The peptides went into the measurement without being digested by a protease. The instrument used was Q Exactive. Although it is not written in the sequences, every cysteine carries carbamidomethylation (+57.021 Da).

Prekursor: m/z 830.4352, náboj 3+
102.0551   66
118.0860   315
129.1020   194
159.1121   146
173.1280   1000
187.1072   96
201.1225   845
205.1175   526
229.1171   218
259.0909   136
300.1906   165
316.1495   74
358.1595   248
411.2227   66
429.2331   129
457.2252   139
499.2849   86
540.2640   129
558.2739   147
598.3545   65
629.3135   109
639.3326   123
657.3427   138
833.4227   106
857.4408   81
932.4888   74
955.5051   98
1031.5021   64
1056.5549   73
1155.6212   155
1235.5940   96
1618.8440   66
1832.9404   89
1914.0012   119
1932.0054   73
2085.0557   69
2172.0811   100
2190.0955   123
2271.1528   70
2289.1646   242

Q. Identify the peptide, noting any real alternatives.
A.
  TVVEEVVDGKVVSSEVKEIEESV: confident, 99%

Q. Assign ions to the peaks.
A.
* 102.0551 = Imm-E
* 118.0860 = y1
* 173.1280 = a2
* 187.1072 = y2-H2O
* 201.1225 = b2
* 205.1175 = y2
* 229.1171 = int(VE)
* 259.0909 = int(EE)
* 300.1906 = b3
* 316.1495 = y3-H2O
* 358.1595 = int(VEE)
* 411.2227 = b4-H2O
* 429.2331 = b4
* 457.2252 = int(VVEE)
* 540.2640 = b5-H2O
* 558.2739 = b5
* 639.3326 = b6-H2O
* 657.3427 = b6
* 833.4227 = y7
* 932.4888 = y8
* 1056.5549 = b10
* 1155.6212 = b11
* 1235.5940 = y11
* 1618.8440 = y15
* 1832.9404 = y17
* 1914.0012 = b18
* 1932.0054 = y18
* 2172.0811 = y20-H2O
* 2190.0955 = y20
* 2271.1528 = y21-H2O
* 2289.1646 = y21

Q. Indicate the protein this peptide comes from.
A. Keratin, type I cytoskeletal 20 (Krt20, Q9D312), residues 409 to 431.

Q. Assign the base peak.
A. Ion a2 is the peak at m/z 173.1280: the first 2 residues (TV), charge 1+, minus CO.

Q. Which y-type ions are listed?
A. y1, y2, y7, y8, y11, y15, y17, y18, y20 and y21.